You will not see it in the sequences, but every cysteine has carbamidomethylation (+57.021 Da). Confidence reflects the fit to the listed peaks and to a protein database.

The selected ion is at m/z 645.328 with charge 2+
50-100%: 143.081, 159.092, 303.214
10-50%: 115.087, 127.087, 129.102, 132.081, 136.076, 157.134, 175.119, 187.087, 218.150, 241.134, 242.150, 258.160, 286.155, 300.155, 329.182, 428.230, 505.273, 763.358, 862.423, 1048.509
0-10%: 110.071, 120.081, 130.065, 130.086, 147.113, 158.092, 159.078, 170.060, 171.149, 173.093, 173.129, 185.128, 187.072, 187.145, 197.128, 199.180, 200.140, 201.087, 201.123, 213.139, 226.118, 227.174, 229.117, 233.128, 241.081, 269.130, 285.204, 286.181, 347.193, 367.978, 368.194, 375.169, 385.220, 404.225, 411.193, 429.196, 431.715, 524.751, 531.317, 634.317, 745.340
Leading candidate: (carb)-VVWVEESDKR - 0.90
Calculated monoisotopic mass: 1288.6412 Da
Residues the ladder does not order: S7-D8
Marked peaks: 115.087 a(1); 143.081 b(1); 158.092 y(1)-17; 159.092 imm. W; 175.119 y(1); 201.123 internal VE-28; 229.117 internal VE; 242.150 b(2); 258.160 internal VW-28; 285.204 y(2)-18; 286.155 internal VW; 303.214 y(2); 385.220 internal VWV; 428.230 b(3); 431.715 y(7)^2; 505.273 y(4); 524.751 y(8)^2; 634.317 y(5); 745.340 y(6)-18; 763.358 y(6); 862.423 y(7); 1048.509 y(8)

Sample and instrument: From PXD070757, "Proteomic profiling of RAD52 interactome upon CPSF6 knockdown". This one is from Homo sapiens. Recorded for this sample: strain: HEK293T; material: cells; genotype: control shRNA; extract: anti-FLAG immunoprecipitation. Enzyme used for proteolysis: trypsin. Instrument: Q Exactive, HCD.